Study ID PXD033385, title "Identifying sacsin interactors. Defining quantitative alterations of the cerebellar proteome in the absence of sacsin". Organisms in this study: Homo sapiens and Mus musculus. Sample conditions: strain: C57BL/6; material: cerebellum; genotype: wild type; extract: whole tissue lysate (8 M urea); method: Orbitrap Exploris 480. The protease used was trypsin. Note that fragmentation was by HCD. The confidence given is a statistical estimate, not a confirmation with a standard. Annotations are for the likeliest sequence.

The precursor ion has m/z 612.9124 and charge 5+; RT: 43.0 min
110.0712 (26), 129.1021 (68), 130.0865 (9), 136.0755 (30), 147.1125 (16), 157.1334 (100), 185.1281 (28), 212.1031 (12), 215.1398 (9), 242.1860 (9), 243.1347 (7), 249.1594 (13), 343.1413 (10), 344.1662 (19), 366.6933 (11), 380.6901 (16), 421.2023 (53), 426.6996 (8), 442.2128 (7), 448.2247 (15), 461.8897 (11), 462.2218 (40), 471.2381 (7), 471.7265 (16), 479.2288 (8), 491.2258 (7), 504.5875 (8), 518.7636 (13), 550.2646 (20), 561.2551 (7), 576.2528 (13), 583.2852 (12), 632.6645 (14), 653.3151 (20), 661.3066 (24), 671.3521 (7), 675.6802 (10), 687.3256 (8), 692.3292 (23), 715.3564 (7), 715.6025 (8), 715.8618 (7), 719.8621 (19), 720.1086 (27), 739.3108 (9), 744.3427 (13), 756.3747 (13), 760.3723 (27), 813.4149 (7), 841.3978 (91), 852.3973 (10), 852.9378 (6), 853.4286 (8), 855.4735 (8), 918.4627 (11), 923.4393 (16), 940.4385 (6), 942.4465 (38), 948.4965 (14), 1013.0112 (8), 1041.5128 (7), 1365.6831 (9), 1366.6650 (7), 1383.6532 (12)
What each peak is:
147.1125	y1
479.2288	y4
550.2646	y5
687.3256	y6
344.1662	y6++
744.3427	y7
841.3978	y8
421.2023	y8++
942.4465	y9
471.7265	y9++
1041.5128	y10
1383.6532	y13
692.3292	y13++
461.8897	y13+++
756.3747	y14++
504.5875	y14+++
948.4965	y18++
632.6645	y18+++
1013.0112	y19++
675.6802	y19+++
185.1281	b2
661.3066	b6
760.3723	b7
380.6901	b7++
923.4393	b8
462.2218	b8++
518.7636	b9++
583.2852	b10++
129.1021	y1-H2O
130.0865	y1-NH3
653.3151	b12-H2O++
157.1334	a2
212.1031	int. PN
215.1398	int. TL
242.1860	int. LK
243.1347	int. LE
343.1413	int. PNM
442.2128	int. PNMV
471.2381	int. KPNM
110.0712	H immonium
136.0755	Y immonium
Peptide: ALSDHHVYLEGTLLKPNMVTPGHACTQK
Confidence in the match: near certain, 99%
Elemental formula: C134H214N38O40S2
Theoretical neutral mass: 3059.5321 Da
Mass error: -2.1 ppm
Intensity explained: 79%
Cleavages seen: 16 of 27
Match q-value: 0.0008
Precursor neutral mass: 3059.526 Da